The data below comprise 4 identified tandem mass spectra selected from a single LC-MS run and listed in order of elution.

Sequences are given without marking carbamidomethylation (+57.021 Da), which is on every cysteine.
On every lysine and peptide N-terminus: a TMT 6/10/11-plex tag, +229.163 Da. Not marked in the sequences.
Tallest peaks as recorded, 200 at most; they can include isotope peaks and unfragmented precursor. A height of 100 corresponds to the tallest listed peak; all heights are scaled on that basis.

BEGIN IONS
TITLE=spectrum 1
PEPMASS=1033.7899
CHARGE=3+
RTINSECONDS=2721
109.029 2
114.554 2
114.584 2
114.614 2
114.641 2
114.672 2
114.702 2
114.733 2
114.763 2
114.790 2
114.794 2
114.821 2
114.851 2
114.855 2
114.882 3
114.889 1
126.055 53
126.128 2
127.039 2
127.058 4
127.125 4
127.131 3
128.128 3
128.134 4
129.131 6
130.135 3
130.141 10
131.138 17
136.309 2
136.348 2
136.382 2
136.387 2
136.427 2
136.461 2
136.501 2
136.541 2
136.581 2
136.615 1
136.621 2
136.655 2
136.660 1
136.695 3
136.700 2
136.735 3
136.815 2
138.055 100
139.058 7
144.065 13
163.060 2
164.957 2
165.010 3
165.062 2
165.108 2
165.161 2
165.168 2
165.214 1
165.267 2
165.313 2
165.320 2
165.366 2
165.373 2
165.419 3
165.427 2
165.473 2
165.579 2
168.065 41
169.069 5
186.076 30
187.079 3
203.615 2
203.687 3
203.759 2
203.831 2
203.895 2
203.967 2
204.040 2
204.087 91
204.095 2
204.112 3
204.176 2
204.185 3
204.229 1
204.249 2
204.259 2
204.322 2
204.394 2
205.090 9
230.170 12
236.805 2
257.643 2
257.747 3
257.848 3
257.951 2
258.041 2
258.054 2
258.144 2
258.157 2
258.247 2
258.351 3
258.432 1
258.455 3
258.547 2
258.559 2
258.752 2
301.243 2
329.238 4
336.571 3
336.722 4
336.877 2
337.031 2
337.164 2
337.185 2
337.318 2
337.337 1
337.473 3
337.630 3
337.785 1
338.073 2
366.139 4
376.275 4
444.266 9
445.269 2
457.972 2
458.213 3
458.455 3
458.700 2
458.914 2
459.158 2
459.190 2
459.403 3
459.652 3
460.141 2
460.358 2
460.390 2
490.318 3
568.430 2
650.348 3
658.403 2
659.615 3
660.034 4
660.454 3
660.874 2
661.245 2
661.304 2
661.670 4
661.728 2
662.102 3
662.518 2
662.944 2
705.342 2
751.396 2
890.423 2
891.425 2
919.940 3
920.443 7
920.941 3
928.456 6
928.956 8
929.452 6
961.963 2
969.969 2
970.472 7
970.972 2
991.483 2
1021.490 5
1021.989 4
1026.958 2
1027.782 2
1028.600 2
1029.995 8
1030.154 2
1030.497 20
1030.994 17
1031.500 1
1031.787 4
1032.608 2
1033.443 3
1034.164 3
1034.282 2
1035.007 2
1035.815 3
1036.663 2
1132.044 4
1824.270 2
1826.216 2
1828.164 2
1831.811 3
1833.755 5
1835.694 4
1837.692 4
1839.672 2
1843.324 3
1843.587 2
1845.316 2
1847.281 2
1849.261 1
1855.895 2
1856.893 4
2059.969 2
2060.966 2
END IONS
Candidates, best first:
1) VDCTANTNTCNK, glycosylated (about 1241 Da of glycan, composition uncertain), taking the precursor as the M+2 isotope peak	0.90
Annotation: reporter = 126.128, reporter = 127.125, reporter = 127.131, reporter = 128.128, reporter = 128.134, reporter = 129.131, reporter = 130.135, reporter = 130.141, reporter = 131.138, oxonium HexNAc fragment = 138.055, oxonium HexNAc fragment isotope = 139.058, oxonium HexNAc fragment = 144.065, oxonium HexNAc-2H2O = 168.065, oxonium HexNAc-2H2O isotope = 169.069, oxonium HexNAc-H2O = 186.076, oxonium HexNAc-H2O isotope = 187.079, oxonium HexNAc = 204.087, whole tag = 230.170, b_1 = 329.238, oxonium HexHexNAc = 366.139, y_1 = 376.275, b_2 = 444.266, b_2 isotope = 445.269, y_2 = 490.318, y_3 = 650.348, b_4 = 705.342, y_4 = 751.396, b_6 = 890.423, b_6 isotope = 891.425, Y0^2 = 928.456, Y0^2 isotope = 928.956, Y0^2 2nd isotope = 929.452, Y1^2 = 1029.995

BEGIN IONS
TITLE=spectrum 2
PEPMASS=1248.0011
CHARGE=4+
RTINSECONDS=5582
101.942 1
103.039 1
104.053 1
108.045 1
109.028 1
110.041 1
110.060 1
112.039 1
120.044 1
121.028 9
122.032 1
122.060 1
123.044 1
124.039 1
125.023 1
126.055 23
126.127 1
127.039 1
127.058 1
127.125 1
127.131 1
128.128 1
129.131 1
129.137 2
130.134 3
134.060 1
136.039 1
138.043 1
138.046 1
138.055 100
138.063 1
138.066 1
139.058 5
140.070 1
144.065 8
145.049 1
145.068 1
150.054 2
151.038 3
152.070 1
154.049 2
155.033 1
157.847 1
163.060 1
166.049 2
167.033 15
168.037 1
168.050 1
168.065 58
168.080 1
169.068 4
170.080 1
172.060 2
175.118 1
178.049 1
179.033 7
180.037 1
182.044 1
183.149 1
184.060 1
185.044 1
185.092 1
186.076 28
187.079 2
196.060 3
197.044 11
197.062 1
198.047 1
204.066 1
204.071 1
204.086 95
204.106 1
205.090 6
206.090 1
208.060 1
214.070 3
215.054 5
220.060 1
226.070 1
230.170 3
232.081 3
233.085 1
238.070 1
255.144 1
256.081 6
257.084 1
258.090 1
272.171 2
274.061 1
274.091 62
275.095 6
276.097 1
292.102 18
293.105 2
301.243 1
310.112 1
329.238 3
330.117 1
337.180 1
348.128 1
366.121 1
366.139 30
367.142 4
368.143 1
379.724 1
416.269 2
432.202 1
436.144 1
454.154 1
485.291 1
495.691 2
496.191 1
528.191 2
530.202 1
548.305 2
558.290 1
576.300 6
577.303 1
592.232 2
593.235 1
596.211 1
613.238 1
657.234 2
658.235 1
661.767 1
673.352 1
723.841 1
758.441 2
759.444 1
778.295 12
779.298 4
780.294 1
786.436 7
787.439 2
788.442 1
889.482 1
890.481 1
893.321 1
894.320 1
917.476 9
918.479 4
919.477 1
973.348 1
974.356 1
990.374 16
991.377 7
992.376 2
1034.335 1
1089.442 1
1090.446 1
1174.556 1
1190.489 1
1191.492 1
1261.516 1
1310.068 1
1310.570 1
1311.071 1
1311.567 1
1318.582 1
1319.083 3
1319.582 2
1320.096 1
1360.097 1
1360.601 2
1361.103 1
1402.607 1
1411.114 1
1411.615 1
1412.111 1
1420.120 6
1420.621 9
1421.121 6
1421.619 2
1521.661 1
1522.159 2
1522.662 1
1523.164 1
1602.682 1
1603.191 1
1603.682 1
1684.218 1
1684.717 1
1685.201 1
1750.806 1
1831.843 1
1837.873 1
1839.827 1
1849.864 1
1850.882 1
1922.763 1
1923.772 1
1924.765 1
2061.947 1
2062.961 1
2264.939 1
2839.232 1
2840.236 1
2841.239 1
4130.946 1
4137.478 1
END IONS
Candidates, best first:
1) VSCPIMPCSNATVPDGECCPR, glycosylated (about 2353 Da of glycan, composition uncertain)	0.90
Annotation: reporter = 126.127, reporter = 127.125, reporter = 127.131, reporter = 128.128, reporter = 129.131, reporter = 129.137, reporter = 130.134, oxonium HexNAc fragment = 138.055, oxonium HexNAc fragment isotope = 139.058, oxonium HexNAc fragment = 144.065, oxonium HexNAc fragment isotope = 145.068, oxonium HexNAc-2H2O = 168.065, oxonium HexNAc-2H2O isotope = 169.068, oxonium HexNAc-H2O = 186.076, oxonium HexNAc-H2O isotope = 187.079, oxonium HexNAc = 204.086, oxonium HexNAc isotope = 205.090, whole tag = 230.170, CP internal = 258.090, y_2 = 272.171, a_1 = 301.243, b_1 = 329.238, oxonium HexHexNAc = 366.139, oxonium HexHexNAc isotope = 367.142, oxonium HexHexNAc 2nd isotope = 368.143, b_2 = 416.269, y_8^2 = 495.691, y_8^2 isotope = 496.191, oxonium Hex2HexNAc = 528.191, PCSNA internal = 530.202, a_3 = 548.305, b_3 = 576.300, b_3 isotope = 577.303, y_4 = 592.232, y_4 isotope = 593.235, a_5 = 758.441, a_5 isotope = 759.444, y_6 = 778.295, y_6 isotope = 779.298, y_6 2nd isotope = 780.294, b_5 = 786.436, b_5 isotope = 787.439, b_5 2nd isotope = 788.442, a_6 = 889.482, a_6 isotope = 890.481, y_7 = 893.321, y_7 isotope = 894.320, b_6 = 917.476, b_6 isotope = 918.479, b_6 2nd isotope = 919.477, y_8 = 990.374, y_8 isotope = 991.377, y_8 2nd isotope = 992.376, y_9 = 1089.442, y_9 isotope = 1090.446, y_10 = 1190.489, y_10 isotope = 1191.492, Y0^2 = 1318.582, Y0^2 isotope = 1319.083, Y0^2 2nd isotope = 1319.582, Y1^2 = 1420.120, Y1^2 isotope = 1420.621, Y1^2 2nd isotope = 1421.121, Y1^2 3rd isotope = 1421.619

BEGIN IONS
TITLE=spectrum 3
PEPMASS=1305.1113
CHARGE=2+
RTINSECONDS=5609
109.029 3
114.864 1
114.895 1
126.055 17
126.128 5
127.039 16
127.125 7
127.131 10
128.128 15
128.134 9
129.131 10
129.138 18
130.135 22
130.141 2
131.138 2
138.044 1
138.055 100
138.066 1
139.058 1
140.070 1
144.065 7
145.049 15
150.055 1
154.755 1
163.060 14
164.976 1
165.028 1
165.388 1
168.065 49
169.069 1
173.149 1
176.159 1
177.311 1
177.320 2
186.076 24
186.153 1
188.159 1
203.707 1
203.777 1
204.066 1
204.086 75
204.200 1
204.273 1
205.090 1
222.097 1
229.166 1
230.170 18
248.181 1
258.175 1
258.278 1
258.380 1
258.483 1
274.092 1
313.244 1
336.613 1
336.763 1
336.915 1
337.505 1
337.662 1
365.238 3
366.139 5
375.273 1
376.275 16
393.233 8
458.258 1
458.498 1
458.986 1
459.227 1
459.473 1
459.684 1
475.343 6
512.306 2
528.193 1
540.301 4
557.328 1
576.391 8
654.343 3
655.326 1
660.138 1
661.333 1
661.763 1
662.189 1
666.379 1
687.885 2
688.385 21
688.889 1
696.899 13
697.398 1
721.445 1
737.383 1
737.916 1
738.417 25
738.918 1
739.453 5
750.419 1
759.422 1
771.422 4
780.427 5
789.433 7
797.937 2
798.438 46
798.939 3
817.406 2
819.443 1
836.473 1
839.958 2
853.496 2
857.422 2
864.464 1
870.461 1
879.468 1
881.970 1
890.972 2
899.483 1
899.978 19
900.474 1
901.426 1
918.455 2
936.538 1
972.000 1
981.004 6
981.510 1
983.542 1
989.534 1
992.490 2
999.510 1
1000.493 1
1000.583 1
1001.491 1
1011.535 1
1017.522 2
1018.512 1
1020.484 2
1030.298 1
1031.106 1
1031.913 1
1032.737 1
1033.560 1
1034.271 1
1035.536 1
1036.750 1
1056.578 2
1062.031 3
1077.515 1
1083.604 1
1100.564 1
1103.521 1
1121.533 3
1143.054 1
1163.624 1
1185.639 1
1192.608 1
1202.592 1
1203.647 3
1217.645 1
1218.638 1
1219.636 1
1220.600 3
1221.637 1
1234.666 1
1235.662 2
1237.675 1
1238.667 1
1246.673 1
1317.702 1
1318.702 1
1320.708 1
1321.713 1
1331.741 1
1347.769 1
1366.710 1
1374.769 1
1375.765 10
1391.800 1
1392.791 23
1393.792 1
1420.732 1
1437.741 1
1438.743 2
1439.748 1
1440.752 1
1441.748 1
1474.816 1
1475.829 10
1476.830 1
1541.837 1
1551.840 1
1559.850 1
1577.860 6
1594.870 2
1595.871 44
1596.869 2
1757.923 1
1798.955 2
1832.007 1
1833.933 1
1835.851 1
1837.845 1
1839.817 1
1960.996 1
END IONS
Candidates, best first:
1) YFN[Glycan:HexNAc2Hex5]YTVK	0.90
Modifications: an N-glycan of composition HexNAc2Hex5 on N3 | Molecular formula: C108[13C]8H179N13[15N]2O51 | Mass error: -0.1 ppm | Backbone bonds with an ion: 6 of 6 | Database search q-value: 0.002
Annotation: reporter = 126.128, reporter = 127.125, reporter = 127.131, reporter = 128.128, reporter = 128.134, reporter = 129.131, reporter = 129.138, reporter = 130.135, reporter = 130.141, reporter = 131.138, oxonium HexNAc fragment = 138.055, oxonium HexNAc fragment isotope = 139.058, oxonium HexNAc fragment = 144.065, oxonium HexNAc-2H2O = 168.065, oxonium HexNAc-2H2O isotope = 169.069, oxonium HexNAc-H2O = 186.076, oxonium HexNAc = 204.086, oxonium HexNAc isotope = 205.090, whole tag = 230.170, a_1 = 365.238, oxonium HexHexNAc = 366.139, y_1 = 376.275, b_1 = 393.233, y_2 = 475.343, a_2 = 512.306, oxonium Hex2HexNAc = 528.193, b_2 = 540.301, y_3 = 576.391, b_3 = 654.343, Y0^2 = 696.899, Y0^2 isotope = 697.398, y_4-H2O = 721.445, y_4 = 739.453, Y1^2 = 798.438, Y1^2 isotope = 798.939, b_4 = 817.406, y_5 = 853.496, Y2^2 = 899.978, Y2^2 isotope = 900.474, b_5-NH3 = 901.426, b_5 = 918.455, Y3^2 = 981.004, Y3^2 isotope = 981.510, a_6 = 989.534, b_6 = 1017.522, Y4^2 = 1062.031, Y0 = 1392.791, Y0 isotope = 1393.792, Y1 = 1595.871, Y1 isotope = 1596.869, Y2 = 1798.955

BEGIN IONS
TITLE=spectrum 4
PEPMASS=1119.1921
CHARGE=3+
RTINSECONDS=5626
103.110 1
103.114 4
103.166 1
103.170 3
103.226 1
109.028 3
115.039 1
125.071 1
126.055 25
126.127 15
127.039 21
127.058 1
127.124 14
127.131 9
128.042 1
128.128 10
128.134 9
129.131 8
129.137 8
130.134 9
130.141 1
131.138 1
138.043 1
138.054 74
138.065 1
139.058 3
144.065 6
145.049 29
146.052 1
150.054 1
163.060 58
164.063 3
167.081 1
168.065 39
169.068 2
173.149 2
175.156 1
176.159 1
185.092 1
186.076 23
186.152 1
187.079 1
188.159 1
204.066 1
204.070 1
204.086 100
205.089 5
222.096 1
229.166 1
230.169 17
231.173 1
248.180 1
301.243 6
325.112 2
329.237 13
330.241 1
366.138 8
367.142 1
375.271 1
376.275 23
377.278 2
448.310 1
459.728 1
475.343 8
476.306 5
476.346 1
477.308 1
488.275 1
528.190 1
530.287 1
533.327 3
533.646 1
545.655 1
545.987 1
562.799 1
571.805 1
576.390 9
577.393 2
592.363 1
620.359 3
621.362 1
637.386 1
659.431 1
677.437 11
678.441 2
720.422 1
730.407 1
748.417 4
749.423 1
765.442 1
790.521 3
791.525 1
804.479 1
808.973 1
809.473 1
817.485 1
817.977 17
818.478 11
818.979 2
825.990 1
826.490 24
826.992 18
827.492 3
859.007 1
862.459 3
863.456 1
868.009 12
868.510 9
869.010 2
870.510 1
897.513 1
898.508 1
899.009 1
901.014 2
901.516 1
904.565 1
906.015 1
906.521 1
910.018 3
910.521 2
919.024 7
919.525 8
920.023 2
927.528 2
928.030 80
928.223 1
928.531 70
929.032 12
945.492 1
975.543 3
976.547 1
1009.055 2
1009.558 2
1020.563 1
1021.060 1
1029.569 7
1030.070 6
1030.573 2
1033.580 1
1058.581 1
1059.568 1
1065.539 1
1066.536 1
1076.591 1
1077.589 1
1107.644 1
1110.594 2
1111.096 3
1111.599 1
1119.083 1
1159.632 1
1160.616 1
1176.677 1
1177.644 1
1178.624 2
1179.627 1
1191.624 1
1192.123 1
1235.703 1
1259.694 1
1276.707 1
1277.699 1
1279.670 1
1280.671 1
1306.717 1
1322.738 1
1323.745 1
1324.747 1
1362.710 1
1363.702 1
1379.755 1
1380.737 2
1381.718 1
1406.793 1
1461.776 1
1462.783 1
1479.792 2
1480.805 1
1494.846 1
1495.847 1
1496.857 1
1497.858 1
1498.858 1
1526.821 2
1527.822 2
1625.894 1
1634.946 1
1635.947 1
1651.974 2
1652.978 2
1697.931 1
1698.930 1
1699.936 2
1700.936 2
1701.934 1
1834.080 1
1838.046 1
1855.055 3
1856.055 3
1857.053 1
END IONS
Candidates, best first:
1) VFGSQN[Glycan:HexNAc2Hex8]LTTVK as its M+1 isotope	0.90
Modifications: an N-glycan of composition HexNAc2Hex8 on N6 | Molecular formula: C133[13C]8H234N18[15N]2O71 | Backbone bonds with an ion: 10 of 10 | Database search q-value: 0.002
Annotation: reporter = 126.127, reporter = 127.124, reporter = 127.131, reporter = 128.128, reporter = 128.134, reporter = 129.131, reporter = 129.137, reporter = 130.134, reporter = 130.141, reporter = 131.138, oxonium HexNAc fragment = 138.054, oxonium HexNAc fragment isotope = 139.058, oxonium HexNAc fragment = 144.065, oxonium HexNAc-2H2O = 168.065, oxonium HexNAc-2H2O isotope = 169.068, oxonium HexNAc-H2O = 186.076, oxonium HexNAc-H2O isotope = 187.079, oxonium HexNAc = 204.086, oxonium HexNAc isotope = 205.089, whole tag = 230.169, whole tag isotope = 231.173, a_1 = 301.243, b_1 = 329.237, b_1 isotope = 330.241, oxonium HexHexNAc = 366.138, oxonium HexHexNAc isotope = 367.142, y_1 = 376.275, y_1 isotope = 377.278, y_2 = 475.343, b_2 = 476.306, y_2 isotope = 476.346, b_2 isotope = 477.308, oxonium Hex2HexNAc = 528.190, b_3 = 533.327, y_3 = 576.390, y_3 isotope = 577.393, a_4 = 592.363, b_4 = 620.359, b_4 isotope = 621.362, y_4-H2O = 659.431, y_4 = 677.437, y_4 isotope = 678.441, a_5 = 720.422, b_5 = 748.417, b_5 isotope = 749.423, y_5 = 790.521, y_5 isotope = 791.525, Y0^2 = 826.490, Y0^2 isotope = 826.992, Y0^2 2nd isotope = 827.492, b_6 = 862.459, b_6 isotope = 863.456, Y1^2 = 928.030, Y1^2 isotope = 928.531, Y1^2 2nd isotope = 929.032, b_7 = 975.543, b_7 isotope = 976.547, Y2^2 = 1029.569, Y2^2 isotope = 1030.070, Y2^2 2nd isotope = 1030.573, Y3^2 = 1110.594, Y3^2 isotope = 1111.096, Y3^2 2nd isotope = 1111.599, y_10 = 1323.745, y_10 isotope = 1324.747, Y0 = 1651.974, Y0 isotope = 1652.978, Y1 = 1855.055, Y1 isotope = 1856.055, Y1 2nd isotope = 1857.053

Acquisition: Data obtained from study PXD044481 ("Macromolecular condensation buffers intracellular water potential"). The sample comes from Mus musculus. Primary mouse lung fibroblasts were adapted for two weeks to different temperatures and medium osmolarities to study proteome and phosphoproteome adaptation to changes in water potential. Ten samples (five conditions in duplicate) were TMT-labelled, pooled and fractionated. Lysis in urea, Lys-C/trypsin digestion, TMT10plex labelling, pooled, basic pH reverse-phase fractionation into 18 fractions, nanoLC-MS/MS on Q Exactive Plus, data-dependent acquisition. Experimental condition: material: primary lung fibroblasts; tmt channels: control, hypoosmotic, hyperosmotic, low temperature, high temperature (duplicates) mixed in one run. The protease here was trypsin. The method of fragmentation was HCD.